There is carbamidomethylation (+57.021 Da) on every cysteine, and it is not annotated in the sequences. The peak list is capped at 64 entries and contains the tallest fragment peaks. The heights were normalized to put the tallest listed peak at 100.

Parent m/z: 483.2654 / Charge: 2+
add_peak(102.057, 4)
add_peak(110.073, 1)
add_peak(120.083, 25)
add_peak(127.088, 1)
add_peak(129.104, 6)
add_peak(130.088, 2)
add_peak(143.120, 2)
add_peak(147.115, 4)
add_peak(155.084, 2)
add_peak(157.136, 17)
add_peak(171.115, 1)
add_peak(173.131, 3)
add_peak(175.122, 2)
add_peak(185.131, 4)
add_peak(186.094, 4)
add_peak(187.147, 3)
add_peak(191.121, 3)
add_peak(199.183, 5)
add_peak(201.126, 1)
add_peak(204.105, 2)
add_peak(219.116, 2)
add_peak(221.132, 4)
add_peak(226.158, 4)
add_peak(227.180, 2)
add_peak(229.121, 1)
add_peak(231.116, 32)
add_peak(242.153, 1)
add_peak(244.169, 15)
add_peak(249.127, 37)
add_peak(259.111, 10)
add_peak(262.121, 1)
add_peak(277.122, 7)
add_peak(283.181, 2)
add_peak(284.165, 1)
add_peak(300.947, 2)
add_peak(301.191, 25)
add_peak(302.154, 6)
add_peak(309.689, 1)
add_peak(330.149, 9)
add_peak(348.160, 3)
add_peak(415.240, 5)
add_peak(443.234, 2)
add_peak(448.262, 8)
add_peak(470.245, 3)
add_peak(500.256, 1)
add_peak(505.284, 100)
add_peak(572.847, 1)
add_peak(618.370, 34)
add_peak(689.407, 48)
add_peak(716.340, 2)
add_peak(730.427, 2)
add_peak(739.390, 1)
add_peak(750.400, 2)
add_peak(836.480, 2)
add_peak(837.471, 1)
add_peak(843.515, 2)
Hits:
1) EFAIGFGPK (99%)
PTMs: none | Calculated monoisotopic mass: 964.5018 Da | Precursor error: +14.9 ppm | Backbone bonds with an ion: 8 of 8 | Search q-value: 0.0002 | Residues whose order the peaks leave open: none
Peak annotations:
mz,ion
102.057,a1
120.083,imm. F
127.088,int GP-CO
129.104,y1-H2O
130.088,y1-NH3
143.120,int IG-CO
147.115,y1
155.084,int GP
157.136,int AI-CO
171.115,int IG
185.131,int AI
191.121,int FA-CO
219.116,int FA
226.158,y2-H2O
242.153,int AIG
244.169,y2
249.127,a2
259.111,b2-H2O
262.121,int GFG
277.122,b2
283.181,y3-H2O
284.165,y3-NH3
301.191,y3
302.154,int FGP
309.689,y6^2
330.149,b3-H2O
348.160,b3
443.234,b4-H2O
448.262,y4
500.256,b5-H2O
505.284,y5
618.370,y6
689.407,y7
836.480,y8

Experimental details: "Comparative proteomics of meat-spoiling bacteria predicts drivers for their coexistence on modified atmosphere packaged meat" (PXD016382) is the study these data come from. The sample: material: bacterial cells; medium: meat simulation medium; time: exponential growth phase. Digested with trypsin. Spectra were acquired by HCD fragmentation; the instrument was Q Exactive HF-X.